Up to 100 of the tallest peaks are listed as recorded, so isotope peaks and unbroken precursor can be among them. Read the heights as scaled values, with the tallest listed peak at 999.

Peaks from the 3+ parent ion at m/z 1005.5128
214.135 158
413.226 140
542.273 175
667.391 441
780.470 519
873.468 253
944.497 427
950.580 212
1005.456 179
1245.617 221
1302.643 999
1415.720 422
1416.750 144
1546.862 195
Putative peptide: RNSPLVIGLGEGENYLGSDVAAFIEHTR
Probability: 0.90
Chemical formula: C132H208N38O43
Mass error: -3.0 ppm
Matched intensity: 85%
Observed mass: 3013.517 Da
What each peak is: 413.226 = y3, 542.273 = y4, 667.391 = b6, 780.470 = b7, 873.468 = y7, 944.497 = y8, 950.580 = b9, 1245.617 = y11, 1302.643 = y12, 1415.720 = y13

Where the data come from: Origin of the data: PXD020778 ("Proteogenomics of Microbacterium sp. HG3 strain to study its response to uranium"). The material is from Microbacterium sp. Conditions of this sample: strain: HG3. Digestion protease: trypsin. The peptides were measured on Q Exactive HF.